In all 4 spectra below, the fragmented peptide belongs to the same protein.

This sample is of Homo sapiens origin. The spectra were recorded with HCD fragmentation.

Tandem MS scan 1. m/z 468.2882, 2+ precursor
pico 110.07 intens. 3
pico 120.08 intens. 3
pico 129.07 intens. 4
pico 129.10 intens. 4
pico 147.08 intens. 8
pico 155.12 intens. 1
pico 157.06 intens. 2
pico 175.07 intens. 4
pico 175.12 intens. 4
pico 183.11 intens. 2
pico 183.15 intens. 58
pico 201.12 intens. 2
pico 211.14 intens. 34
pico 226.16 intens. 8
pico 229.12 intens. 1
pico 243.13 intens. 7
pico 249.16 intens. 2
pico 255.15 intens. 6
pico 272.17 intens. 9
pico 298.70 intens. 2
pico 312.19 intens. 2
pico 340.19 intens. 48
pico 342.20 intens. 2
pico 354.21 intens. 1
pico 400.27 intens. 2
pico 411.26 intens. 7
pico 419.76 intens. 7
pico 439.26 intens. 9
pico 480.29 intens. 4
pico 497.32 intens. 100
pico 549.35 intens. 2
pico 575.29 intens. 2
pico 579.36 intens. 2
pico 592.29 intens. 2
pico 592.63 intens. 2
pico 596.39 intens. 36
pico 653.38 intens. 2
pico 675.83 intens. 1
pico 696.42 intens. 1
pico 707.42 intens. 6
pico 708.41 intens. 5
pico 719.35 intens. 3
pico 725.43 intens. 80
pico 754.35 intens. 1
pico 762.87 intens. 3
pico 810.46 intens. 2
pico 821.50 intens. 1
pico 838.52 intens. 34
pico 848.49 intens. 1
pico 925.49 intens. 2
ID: PLEVPKPR [99%]
Assigned peaks: 175.12 is y1 | 272.17 is y2 | 400.27 is y3 | 497.32 is y4 | 249.16 is y4++ | 596.39 is y5 | 298.70 is y5++ | 725.43 is y6 | 838.52 is y7 | 419.76 is y7++ | 211.14 is b2 | 340.19 is b3 | 439.26 is b4 | 255.15 is y2-NH3 | 480.29 is y4-NH3 | 579.36 is y5-NH3 | 707.42 is y6-H2O | 354.21 is y6-H2O++ | 183.15 is a2 | 312.19 is a3 | 411.26 is a4 | 201.12 is int. EV-CO | 226.16 is int. PK | 229.12 is int. EV | 243.13 is int. LE | 342.20 is int. LEV

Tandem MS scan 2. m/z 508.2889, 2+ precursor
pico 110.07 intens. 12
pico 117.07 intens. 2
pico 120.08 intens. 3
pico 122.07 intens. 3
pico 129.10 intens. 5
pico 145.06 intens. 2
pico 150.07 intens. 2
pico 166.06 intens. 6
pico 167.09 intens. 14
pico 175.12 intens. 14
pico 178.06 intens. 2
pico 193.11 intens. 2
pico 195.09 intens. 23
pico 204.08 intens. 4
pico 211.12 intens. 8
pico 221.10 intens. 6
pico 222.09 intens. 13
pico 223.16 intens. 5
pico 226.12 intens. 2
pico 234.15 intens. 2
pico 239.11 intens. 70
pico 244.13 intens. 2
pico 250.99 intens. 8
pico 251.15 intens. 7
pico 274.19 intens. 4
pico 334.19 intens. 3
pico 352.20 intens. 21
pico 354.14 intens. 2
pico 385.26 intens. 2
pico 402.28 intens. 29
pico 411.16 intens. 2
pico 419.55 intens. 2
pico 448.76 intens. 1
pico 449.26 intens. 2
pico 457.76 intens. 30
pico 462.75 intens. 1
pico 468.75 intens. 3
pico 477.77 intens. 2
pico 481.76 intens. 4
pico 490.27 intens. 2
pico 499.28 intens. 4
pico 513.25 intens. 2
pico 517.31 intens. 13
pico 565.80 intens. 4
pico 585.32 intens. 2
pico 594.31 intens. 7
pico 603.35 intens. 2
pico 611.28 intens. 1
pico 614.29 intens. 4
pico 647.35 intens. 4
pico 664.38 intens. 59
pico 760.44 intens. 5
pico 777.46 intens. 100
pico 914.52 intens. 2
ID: THLFDKVR [99%]
Assigned peaks: 175.12 is y1 | 274.19 is y2 | 402.28 is y3 | 517.31 is y4 | 664.38 is y5 | 777.46 is y6 | 914.52 is y7 | 457.76 is y7++ | 239.11 is b2 | 352.20 is b3 | 614.29 is b5 | 385.26 is y3-NH3 | 647.35 is y5-NH3 | 760.44 is y6-NH3 | 448.76 is y7-H2O++ | 221.10 is b2-H2O | 334.19 is b3-H2O | 211.12 is a2 | 223.16 is int. HL-CO | 244.13 is int. DK | 251.15 is int. HL | 490.27 is int. FDKV | 513.25 is int. HLFD | 110.07 is immonium H | 120.08 is immonium F

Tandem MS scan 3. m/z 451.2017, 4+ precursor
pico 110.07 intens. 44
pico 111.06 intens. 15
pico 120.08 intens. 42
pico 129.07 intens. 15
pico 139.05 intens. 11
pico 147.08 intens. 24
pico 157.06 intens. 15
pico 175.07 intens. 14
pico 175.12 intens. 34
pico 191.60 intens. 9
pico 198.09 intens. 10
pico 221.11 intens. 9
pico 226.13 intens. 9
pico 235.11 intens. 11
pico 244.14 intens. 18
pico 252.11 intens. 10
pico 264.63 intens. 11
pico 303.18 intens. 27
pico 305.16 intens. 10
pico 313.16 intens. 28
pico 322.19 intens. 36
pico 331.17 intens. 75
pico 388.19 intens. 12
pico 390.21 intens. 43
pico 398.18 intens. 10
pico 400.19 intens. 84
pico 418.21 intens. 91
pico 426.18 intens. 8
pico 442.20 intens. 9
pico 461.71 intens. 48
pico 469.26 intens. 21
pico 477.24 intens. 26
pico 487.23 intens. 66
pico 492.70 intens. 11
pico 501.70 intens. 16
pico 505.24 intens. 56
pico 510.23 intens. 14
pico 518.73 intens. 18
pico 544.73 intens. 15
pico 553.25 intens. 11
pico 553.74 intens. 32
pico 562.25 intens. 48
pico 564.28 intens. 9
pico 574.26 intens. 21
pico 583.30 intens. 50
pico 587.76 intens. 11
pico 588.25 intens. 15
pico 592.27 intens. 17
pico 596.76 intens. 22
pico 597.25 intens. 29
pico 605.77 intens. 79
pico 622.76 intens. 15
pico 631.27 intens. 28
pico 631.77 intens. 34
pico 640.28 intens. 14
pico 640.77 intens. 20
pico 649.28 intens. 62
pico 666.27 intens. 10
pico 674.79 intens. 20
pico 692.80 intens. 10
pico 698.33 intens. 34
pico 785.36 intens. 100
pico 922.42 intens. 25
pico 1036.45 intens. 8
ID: RSSSSSSSNHSDNFFR [99%]
Assigned peaks: 175.12 is y1 | 322.19 is y2 | 583.30 is y4 | 698.33 is y5 | 785.36 is y6 | 922.42 is y7 | 461.71 is y7++ | 1036.45 is y8 | 518.73 is y8++ | 562.25 is y9++ | 605.77 is y10++ | 649.28 is y11++ | 692.80 is y12++ | 244.14 is b2 | 331.17 is b3 | 418.21 is b4 | 505.24 is b5 | 592.27 is b6 | 305.16 is y2-NH3 | 510.23 is y8-NH3++ | 553.25 is y9-H2O++ | 553.74 is y9-NH3++ | 596.76 is y10-H2O++ | 597.25 is y10-NH3++ | 640.28 is y11-H2O++ | 640.77 is y11-NH3++ | 226.13 is b2-H2O | 313.16 is b3-H2O | 400.19 is b4-H2O | 487.23 is b5-H2O | 574.26 is b6-H2O | 303.18 is a3 | 390.21 is a4 | 477.24 is a5 | 564.28 is a6 | 147.08 is int. SS-CO | 157.06 is int. SS-H2O | 175.07 is int. SS | 252.11 is int. NH | 426.18 is int. SSNH | 110.07 is immonium H | 120.08 is immonium F

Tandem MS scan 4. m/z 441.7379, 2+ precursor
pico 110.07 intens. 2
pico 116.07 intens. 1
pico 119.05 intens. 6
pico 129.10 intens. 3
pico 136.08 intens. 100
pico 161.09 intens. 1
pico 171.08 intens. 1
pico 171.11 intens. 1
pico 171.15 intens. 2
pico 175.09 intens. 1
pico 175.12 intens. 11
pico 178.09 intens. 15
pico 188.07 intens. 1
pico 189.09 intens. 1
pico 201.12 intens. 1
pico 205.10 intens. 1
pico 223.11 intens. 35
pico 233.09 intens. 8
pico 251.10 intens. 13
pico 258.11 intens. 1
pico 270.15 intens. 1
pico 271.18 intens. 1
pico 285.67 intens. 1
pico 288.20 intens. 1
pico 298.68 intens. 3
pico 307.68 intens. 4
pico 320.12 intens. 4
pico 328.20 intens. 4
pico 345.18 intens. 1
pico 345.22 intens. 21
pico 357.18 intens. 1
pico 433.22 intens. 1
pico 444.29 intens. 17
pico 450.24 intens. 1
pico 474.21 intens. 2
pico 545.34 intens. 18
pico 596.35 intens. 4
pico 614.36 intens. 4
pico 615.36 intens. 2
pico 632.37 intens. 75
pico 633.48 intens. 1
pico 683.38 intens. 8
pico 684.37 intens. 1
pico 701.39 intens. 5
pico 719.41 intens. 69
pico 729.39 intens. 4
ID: YSSTVGLR [99%]
Assigned peaks: 175.12 is y1 | 288.20 is y2 | 345.22 is y3 | 444.29 is y4 | 545.34 is y5 | 632.37 is y6 | 719.41 is y7 | 251.10 is b2 | 271.18 is y2-NH3 | 328.20 is y3-NH3 | 614.36 is y6-H2O | 307.68 is y6-H2O++ | 701.39 is y7-H2O | 233.09 is b2-H2O | 320.12 is b3-H2O | 223.11 is a2 | 433.22 is p-NH3++ | 161.09 is int. ST-CO | 171.08 is int. ST-H2O | 171.11 is int. GL | 189.09 is int. ST | 201.12 is int. TV | 136.08 is immonium Y

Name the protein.
Phosphatidylinositol-3,5-bisphosphate 3-phosphatase MTMR14 (MTMR14, Q8NCE2).

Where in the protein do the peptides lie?
THLFDKVR (189-196), RSSSSSSSNHSDNFFR (511-526), PLEVPKPR (531-538), YSSTVGLR (612-619).

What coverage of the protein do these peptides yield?
In residues: 40 of 650, or 6%.